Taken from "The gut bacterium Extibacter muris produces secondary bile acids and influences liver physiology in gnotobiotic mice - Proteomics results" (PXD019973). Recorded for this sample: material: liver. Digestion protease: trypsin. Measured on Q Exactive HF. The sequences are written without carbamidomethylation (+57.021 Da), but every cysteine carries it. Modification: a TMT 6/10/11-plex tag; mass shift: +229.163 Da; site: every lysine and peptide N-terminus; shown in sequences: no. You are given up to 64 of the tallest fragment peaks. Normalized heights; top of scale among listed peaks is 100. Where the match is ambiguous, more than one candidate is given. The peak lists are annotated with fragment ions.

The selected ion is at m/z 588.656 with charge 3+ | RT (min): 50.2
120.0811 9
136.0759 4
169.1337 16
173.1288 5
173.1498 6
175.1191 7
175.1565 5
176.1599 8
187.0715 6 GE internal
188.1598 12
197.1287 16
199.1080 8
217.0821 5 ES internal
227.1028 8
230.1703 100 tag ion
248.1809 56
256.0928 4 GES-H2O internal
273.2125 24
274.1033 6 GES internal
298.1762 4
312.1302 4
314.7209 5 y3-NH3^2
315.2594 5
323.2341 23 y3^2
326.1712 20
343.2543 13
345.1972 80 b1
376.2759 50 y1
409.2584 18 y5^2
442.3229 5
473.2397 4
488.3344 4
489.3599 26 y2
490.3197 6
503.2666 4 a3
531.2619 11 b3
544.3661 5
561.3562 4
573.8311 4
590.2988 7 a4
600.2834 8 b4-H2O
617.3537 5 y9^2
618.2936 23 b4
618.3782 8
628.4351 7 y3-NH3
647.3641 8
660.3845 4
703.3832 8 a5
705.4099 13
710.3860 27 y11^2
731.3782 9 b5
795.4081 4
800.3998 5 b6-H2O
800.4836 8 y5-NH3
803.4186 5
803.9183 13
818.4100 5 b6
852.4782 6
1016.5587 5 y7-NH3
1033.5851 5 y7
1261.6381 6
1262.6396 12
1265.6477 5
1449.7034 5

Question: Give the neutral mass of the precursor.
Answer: Mass (neutral) 1762.946 Da, computed as (m/z − 1.00728) × 3.

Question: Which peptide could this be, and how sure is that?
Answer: N(deam)GESLSEGDRLK
Confidence: 0.99